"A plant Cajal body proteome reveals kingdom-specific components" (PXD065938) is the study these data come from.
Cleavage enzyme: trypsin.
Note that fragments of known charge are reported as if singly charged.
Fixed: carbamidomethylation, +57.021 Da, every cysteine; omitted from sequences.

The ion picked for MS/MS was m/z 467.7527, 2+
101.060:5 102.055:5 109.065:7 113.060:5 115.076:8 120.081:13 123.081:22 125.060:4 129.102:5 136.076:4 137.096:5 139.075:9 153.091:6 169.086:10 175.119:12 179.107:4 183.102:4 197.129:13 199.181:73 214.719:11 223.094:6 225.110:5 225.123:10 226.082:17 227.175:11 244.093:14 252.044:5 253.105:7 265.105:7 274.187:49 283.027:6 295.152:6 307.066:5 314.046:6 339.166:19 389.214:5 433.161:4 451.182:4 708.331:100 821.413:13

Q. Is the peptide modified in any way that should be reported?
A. Yes, the peptide bears deamidation on N6.

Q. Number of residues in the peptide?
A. It contains 8 residues.

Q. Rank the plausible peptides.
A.
- IIGFDN[Deamidated]VR - 99%

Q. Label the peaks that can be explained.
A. 120.08 imm(F); 175.12 y1; 199.18 a2; 227.18 b2; 274.19 y2; 389.21 y3; 708.33 y6; 821.41 y7

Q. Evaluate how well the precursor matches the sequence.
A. We calculate m/z 467.7533, so the error is -1.2 ppm.